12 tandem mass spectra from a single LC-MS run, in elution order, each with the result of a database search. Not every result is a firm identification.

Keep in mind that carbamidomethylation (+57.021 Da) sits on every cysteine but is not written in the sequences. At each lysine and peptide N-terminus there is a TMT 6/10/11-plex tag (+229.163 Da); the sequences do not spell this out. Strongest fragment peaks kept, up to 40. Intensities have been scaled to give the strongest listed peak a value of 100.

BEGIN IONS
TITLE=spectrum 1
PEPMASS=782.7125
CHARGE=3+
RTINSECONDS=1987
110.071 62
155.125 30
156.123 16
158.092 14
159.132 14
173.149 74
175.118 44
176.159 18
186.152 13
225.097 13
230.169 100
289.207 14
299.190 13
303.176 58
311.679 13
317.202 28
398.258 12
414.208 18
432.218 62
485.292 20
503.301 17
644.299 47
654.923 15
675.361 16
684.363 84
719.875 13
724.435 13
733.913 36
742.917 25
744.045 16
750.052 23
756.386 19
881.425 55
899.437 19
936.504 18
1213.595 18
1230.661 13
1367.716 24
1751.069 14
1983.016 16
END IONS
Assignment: SVSHGS[+79.9663]N[+0.9840]HTQKPDEQR
How sure: 85%
Lower-ranked matches: none found
Calculated mass: 2345.1167 Da
Error: -0.4 ppm
Residues whose order the peaks leave open: V2-S3, H4-N7, T9-K11, P12-D13
Peak identities: cleaved tag = 230.169 | y9^2 = 684.363 | imm. H = 110.071 | y3 = 432.218 | y2 = 303.176 | b7-98 = 881.425 | y5 = 644.299 | y1 = 175.118 | b1 = 317.202 | y9 = 1367.716 | prec-98^3 = 750.052 | b3-18 = 485.292 | y3-18 = 414.208 | b3 = 503.301 | y9-18^2 = 675.361 | a1 = 289.207 | y1-17 = 158.092 | b4-18^2 = 311.679 | y8 = 1230.661 | internal SH = 225.097 | b2-18 = 398.258

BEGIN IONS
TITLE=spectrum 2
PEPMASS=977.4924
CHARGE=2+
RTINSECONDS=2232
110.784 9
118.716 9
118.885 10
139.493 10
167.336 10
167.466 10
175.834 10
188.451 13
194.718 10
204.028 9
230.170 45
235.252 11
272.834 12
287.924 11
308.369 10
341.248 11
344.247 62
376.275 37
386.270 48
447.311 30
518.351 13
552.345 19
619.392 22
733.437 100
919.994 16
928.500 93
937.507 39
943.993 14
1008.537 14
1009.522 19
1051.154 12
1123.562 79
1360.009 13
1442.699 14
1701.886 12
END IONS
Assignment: RPS[+79.9663]ASSPNN[+0.9840]NTAAK
How sure: 85%
Lower-ranked matches: none found
Calculated mass: 1952.9723 Da
Error: -1.0 ppm
Residues whose order the peaks leave open: P2-N9
Peak identities: y5 = 733.437 | prec-98^2 = 928.500 | b9-98 = 1123.562 | b1 = 386.270 | cleaved tag = 230.170 | y1 = 376.275 | y2 = 447.311 | y4 = 619.392 | b3-98 = 552.345 | b8-98 = 1008.537 | y3 = 518.351

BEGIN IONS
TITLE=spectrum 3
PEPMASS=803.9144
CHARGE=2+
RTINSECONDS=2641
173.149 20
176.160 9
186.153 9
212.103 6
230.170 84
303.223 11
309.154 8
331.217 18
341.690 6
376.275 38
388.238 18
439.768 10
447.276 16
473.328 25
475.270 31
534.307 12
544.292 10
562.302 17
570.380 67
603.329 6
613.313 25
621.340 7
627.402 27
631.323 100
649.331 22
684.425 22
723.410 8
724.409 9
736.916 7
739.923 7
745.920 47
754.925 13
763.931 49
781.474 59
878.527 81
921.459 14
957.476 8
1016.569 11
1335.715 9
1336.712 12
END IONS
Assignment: TGSSS[+79.9663]PPGGPPK
How sure: 98%
Lower-ranked matches: none found
Calculated mass: 1605.8169 Da
Error: -1.7 ppm
Residues whose order the peaks leave open: none
Peak identities: b5-98 = 631.323 | cleaved tag = 230.170 | y7 = 878.527 | y3 = 570.380 | y6 = 781.474 | y1 = 376.275 | b3 = 475.270 | y4 = 627.402 | y2 = 473.328 | y5 = 684.425 | b1 = 331.217 | b2 = 388.238 | b4 = 562.302 | a3 = 447.276 | prec-98^2 = 754.925 | a4 = 534.307 | a1 = 303.223 | b4-18 = 544.292 | y7^2 = 439.768 | internal PPGG = 309.154 | internal PGG = 212.103

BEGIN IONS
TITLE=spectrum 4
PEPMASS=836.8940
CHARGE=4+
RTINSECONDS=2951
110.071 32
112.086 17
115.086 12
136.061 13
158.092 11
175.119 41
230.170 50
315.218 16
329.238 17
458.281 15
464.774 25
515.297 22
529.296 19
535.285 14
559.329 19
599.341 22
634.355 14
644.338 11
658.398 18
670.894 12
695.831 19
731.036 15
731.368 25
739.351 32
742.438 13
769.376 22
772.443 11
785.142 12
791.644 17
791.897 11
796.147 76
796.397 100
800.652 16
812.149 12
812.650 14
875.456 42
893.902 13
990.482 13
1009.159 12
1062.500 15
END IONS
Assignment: VETVNREPLTM[+15.9949]HSDREDDTAS[+79.9663]VSTATR with an M+2 precursor
How sure: 75%
Lower-ranked matches: VETVNREPLTM[+15.9949]HSDREDDT[+79.9663]ASVSTATR with an M+2 precursor [20%]
These differ only in where the modification sits.
Peak identities (best match): cleaved tag = 230.170 | y9-98 = 875.456 | y1 = 175.119 | imm. H = 110.071 | b6^2 = 464.774 | y13-98^2 = 695.831 | b7^2 = 529.296 | b3 = 559.329 | b4 = 658.398 | imm. R-17 = 112.086 | b1 = 329.238 | b2 = 458.281 | y6 = 634.355 | y5 = 535.285 | y10-98 = 990.482 | b5 = 772.443 | y1-17 = 158.092

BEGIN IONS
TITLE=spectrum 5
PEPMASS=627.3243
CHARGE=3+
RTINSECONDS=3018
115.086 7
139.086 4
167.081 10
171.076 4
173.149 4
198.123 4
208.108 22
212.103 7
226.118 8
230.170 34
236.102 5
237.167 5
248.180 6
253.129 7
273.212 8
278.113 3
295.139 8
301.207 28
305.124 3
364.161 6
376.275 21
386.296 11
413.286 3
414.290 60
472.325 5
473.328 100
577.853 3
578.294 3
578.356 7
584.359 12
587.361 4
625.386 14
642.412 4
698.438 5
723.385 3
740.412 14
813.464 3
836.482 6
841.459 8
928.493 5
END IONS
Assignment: ALPNN[+0.9840]T[+79.9663]SSSPQPK
How sure: 70%
Lower-ranked matches: none found
Peak identities: y2 = 473.328 | b2 = 414.290 | cleaved tag = 230.170 | b1 = 301.207 | y1 = 376.275 | b5 = 740.412 | b4 = 625.386 | y3-17 = 584.359 | a2 = 386.296 | internal PQ = 226.118 | a1 = 273.212 | internal PN = 212.103 | y2^2 = 237.167 | y4 = 698.438 | internal PQ-28 = 198.123 | b5-17 = 723.385

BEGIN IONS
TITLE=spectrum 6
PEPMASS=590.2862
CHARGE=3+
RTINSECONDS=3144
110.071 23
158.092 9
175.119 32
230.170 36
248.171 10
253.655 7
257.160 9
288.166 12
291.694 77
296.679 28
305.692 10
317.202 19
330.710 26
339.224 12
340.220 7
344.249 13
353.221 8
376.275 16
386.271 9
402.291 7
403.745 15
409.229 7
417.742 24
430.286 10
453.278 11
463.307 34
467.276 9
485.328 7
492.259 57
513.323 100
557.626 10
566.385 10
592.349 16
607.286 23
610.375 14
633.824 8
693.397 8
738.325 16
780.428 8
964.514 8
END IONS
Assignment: RHS[+79.9663]LEVMNSMVR with an M+1 precursor
How sure: 35%
Lower-ranked matches: none found
Peak identities: y4 = 492.259 | cleaved tag = 230.170 | y1 = 175.119 | b3-98^2 = 296.679 | b5-98^2 = 417.742 | imm. H = 110.071 | b3-98 = 592.349 | b1 = 386.271 | b6-98^2 = 467.276 | y2-17 = 257.160 | y1-17 = 158.092 | b4-98^2 = 353.221 | b2-17^2 = 253.655

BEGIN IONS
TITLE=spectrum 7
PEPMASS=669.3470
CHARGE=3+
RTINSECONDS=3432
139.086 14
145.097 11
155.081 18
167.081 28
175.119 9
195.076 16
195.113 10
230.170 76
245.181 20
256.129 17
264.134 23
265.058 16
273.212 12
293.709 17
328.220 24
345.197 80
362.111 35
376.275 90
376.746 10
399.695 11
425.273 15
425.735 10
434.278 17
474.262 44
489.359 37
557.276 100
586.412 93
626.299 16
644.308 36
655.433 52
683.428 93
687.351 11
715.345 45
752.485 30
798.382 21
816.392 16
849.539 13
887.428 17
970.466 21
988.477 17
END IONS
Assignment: DPN[+0.9840]S[+79.9663]ATATAPPSPLK
How sure: 50%
Lower-ranked matches: none found
Peak identities: b3 = 557.276 | y3 = 586.412 | y1 = 376.275 | b1 = 345.197 | cleaved tag = 230.170 | y4-18 = 655.433 | y2 = 489.359 | y5-18 = 752.485 | y4-18^2 = 328.220 | b8-98 = 970.466 | b6-98 = 798.382 | y2^2 = 245.181 | y6^2 = 434.278 | y3^2 = 293.709 | b4-98 = 626.299 | y6-18^2 = 425.273 | y6-18 = 849.539 | y5-18^2 = 376.746 | internal PP = 195.113

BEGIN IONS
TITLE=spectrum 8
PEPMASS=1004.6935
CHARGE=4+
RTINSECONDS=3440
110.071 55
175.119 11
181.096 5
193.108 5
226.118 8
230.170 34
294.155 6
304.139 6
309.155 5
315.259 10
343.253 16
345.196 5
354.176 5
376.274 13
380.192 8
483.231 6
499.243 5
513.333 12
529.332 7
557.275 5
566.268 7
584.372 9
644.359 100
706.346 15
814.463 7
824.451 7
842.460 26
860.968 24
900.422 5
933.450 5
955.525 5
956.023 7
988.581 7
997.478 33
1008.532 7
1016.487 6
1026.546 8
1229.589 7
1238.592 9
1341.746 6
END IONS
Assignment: IWDPTPSHT[+79.9663]PAGAATPGRGDT[+79.9663]PGHAT[+79.9663]PGHGGATSSAR
How sure: 25%
Lower-ranked matches: IWDPTPSHT[+79.9663]PAGAAT[+79.9663]PGRGDTPGHAT[+79.9663]PGHGGATSSAR [25%]; IWDPTPSHTPAGAAT[+79.9663]PGRGDT[+79.9663]PGHAT[+79.9663]PGHGGATSSAR [15%]; IWDPTPSHT[+79.9663]PAGAAT[+79.9663]PGRGDT[+79.9663]PGHATPGHGGATSSAR [10%]
These differ only in where the modification sits.
Peak identities (best match): b3 = 644.359 | imm. H = 110.071 | cleaved tag = 230.170 | y11 = 997.478 | b5 = 842.460 | b1 = 343.253 | y8 = 706.346 | y1 = 175.119 | a1 = 315.259 | b7 = 1026.546 | internal PAG = 226.118 | b5-18 = 824.451 | a5 = 814.463 | b2 = 529.332 | b7-18 = 1008.532 | internal PGRGD = 483.231 | y10 = 900.422 | y11^2 = 499.243

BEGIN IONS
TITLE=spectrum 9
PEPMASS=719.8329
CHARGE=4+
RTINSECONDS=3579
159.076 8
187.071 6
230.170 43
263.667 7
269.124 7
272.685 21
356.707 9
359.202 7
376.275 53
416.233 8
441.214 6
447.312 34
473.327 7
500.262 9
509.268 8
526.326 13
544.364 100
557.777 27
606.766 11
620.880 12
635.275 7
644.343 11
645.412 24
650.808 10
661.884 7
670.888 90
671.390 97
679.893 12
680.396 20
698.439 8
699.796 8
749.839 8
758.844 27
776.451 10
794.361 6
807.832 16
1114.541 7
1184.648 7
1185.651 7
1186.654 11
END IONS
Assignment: RAS[+79.9663]WASEN[+0.9840]GETDAEGTQMTPAK
How sure: 90%
Lower-ranked matches: none found
Calculated mass: 2875.3101 Da
Error: -2.6 ppm
Residues whose order the peaks leave open: R1-A5, S6-N8, T11-D12, A13-Q17
Peak identities: y3 = 544.364 | y1 = 376.275 | cleaved tag = 230.170 | y2 = 447.312 | b8-98^2 = 557.777 | b12-98^2 = 758.844 | y4 = 645.412 | y3^2 = 272.685 | b12^2 = 807.832 | b3-98 = 526.326 | b8^2 = 606.766 | b10-98^2 = 650.808 | y5 = 776.451 | b7-98^2 = 500.262 | b4-98^2 = 356.707 | internal AS = 159.076 | b10^2 = 699.796 | b9^2 = 635.275 | b8-98 = 1114.541 | b3-98^2 = 263.667 | b5^2 = 441.214 | b13-98^2 = 794.361 | internal GE = 187.071

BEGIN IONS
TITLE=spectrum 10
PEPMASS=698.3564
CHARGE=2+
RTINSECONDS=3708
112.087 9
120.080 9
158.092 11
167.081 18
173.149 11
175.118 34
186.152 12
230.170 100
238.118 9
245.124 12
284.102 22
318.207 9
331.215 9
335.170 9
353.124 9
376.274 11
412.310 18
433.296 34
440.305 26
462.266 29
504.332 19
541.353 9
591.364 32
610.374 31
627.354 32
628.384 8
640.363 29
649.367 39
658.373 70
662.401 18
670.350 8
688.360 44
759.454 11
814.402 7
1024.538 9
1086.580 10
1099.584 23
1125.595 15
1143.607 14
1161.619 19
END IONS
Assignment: PLTS[+79.9663]PESLSR
How sure: 80%
Lower-ranked matches: none found
Peak identities: cleaved tag = 230.170 | y6 = 688.360 | prec-98^2 = 649.367 | y1 = 175.118 | b4-98 = 610.374 | y4 = 462.266 | b2 = 440.305 | a2 = 412.310 | y2-17 = 245.124 | y1-17 = 158.092 | imm. R-17 = 112.087 | b3 = 541.353 | y6-18 = 670.350

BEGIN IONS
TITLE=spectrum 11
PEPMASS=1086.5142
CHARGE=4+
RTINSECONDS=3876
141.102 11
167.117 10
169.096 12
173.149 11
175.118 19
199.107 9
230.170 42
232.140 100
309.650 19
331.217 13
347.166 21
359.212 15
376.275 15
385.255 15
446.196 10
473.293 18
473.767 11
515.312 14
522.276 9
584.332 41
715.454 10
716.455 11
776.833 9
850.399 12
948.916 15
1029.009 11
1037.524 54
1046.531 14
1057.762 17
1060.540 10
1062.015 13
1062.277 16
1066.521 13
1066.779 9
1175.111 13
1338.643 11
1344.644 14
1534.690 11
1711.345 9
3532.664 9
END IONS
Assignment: ERS[+79.9663]PAPPPPAVFPAARPEPGDGLSSPAGGSYETGDRDDGR with an M+1 precursor
How sure: 90%
Lower-ranked matches: none found
Calculated mass: 4341.0291 Da
Residues whose order the peaks leave open: S3-A5, P6-D21, G22-S25, P26-E32, T33-D35, R36-D37
Peak identities: y2 = 232.140 | cleaved tag = 230.170 | b3-98 = 584.332 | y3 = 347.166 | y5^2 = 309.650 | y1 = 175.118 | b1 = 359.212 | y19^2 = 948.916 | b2 = 515.312 | a1 = 331.217 | b5 = 850.399 | internal PA = 169.096 | internal PA-28 = 141.102 | b7-98^2 = 473.767 | y8^2 = 446.196 | y15^2 = 776.833

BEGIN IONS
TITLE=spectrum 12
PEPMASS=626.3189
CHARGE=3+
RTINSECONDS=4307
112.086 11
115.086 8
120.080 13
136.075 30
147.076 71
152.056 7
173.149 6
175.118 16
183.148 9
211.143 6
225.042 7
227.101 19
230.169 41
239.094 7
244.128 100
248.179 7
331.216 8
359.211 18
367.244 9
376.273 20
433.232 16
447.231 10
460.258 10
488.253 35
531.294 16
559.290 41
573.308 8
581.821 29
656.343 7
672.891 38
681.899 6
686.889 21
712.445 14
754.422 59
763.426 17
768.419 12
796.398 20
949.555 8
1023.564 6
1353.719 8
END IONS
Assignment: EEAPAS[+79.9663]PLRPLYPQ
How sure: 80%
Lower-ranked matches: none found
Peak identities: y2 = 244.128 | y1 = 147.076 | cleaved tag = 230.169 | b3 = 559.290 | b2 = 488.253 | imm. Y = 136.075 | b9-98^2 = 581.821 | b11-98^2 = 686.889 | b6-98 = 796.398 | y2-17 = 227.101 | b1 = 359.211 | a3 = 531.294 | b12-98^2 = 768.419 | imm. R-17 = 112.086 | a2 = 460.258 | internal PL-28 = 183.148 | internal PLR = 367.244 | a1 = 331.216 | b4 = 656.343 | internal PL = 211.143

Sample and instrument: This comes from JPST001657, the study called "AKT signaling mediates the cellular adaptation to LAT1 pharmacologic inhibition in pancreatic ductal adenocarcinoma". The sample analysed here came from Homo sapiens. Peptides were generated by digestion with trypsin. The instrument used was Q Exactive.